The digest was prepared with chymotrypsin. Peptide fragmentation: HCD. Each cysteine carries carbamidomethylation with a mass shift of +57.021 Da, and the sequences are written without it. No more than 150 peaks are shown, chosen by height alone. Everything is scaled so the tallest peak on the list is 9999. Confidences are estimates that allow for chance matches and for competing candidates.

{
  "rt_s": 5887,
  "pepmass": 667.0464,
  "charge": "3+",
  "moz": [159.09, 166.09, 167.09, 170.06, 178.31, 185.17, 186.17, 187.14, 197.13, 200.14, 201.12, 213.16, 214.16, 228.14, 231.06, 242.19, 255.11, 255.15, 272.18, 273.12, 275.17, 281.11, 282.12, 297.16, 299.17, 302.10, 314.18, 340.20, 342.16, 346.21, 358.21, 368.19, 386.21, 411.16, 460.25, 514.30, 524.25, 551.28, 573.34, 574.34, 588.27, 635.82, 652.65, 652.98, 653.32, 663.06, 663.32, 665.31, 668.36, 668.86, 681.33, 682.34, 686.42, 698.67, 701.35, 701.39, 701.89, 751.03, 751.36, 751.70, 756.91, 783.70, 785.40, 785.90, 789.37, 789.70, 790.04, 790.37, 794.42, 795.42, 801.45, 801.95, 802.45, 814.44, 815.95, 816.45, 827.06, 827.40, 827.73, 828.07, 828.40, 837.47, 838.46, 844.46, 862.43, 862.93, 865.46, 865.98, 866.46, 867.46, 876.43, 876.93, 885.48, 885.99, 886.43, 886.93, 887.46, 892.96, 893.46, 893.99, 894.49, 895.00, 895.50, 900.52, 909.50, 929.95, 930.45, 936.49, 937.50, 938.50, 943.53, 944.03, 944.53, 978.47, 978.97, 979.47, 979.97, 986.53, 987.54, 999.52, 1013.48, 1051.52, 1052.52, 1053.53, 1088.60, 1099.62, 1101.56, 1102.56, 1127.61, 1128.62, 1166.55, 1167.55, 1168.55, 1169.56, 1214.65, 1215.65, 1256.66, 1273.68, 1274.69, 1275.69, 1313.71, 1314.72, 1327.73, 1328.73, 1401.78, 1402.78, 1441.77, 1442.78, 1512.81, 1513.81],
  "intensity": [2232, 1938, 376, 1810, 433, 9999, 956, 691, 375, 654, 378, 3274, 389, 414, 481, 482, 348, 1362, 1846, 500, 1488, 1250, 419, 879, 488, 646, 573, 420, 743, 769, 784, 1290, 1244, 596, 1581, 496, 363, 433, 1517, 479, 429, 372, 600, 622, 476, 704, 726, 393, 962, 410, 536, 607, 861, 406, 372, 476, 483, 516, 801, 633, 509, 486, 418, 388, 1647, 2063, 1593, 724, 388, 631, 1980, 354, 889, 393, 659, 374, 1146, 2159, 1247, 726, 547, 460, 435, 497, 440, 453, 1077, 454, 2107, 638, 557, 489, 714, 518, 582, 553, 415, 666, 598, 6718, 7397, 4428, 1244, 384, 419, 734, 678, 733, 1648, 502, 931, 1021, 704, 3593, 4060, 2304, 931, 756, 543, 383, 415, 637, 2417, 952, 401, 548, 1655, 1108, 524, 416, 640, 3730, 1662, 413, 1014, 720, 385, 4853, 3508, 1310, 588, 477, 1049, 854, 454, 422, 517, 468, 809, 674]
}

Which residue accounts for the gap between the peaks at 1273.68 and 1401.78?
Delta = 128.10; match: lysine (K) (residue mass 128.09).

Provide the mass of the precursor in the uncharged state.
1998.117 Da, which is the difference m/z − 1.00728 multiplied by 3.

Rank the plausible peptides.
1. LVGGASLKPEFVDIINAKQ	99%

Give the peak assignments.
- y2, 275.17
- y3, 346.21
- y4, 460.25
- y5, 573.34
- y6, 686.42
- y7, 801.45
- y8, 900.52
- y11, 1273.68
- y12, 1401.78
- y12(2+), 701.39
- y17(2+), 893.99
- y18(2+), 943.53
- b2, 213.16
- b11, 1099.62
- b13, 1313.71
- y11-17, 1256.66
- y17-17(2+), 885.48
- a2, 185.17
- a3, 242.19
- GGAS internal, 273.12
- INA internal, 299.17
- NAK internal, 314.18
- PEFVD internal, 588.27
- PEFVDI internal, 701.35
- a2 13C, 186.17
- b2 13C, 214.16
- y5 13C, 574.34
- y12(2+) 13C, 701.89
- y7 13C, 802.45
- y17-17(2+) 13C, 885.99
- y17(2+) 13C, 894.49
- y17(2+) 13C2, 895.00
- y17(2+) 13C3, 895.50
- y18(2+) 13C, 944.03
- y18(2+) 13C2, 944.53
- y11 13C, 1274.69
- y11 13C2, 1275.69
- b13 13C, 1314.72
- y12 13C, 1402.78

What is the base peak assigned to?
m/z 185.17, ion a2, the first 2 residues (LV), charge 1+, minus CO.

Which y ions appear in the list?
y2, y3, y4, y5, y6, y7, y8, y11, y12, y17 and y18.

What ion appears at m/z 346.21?
m/z: 346.21 | Ion: y3 | Description: the last 3 residues (AKQ), charge 1+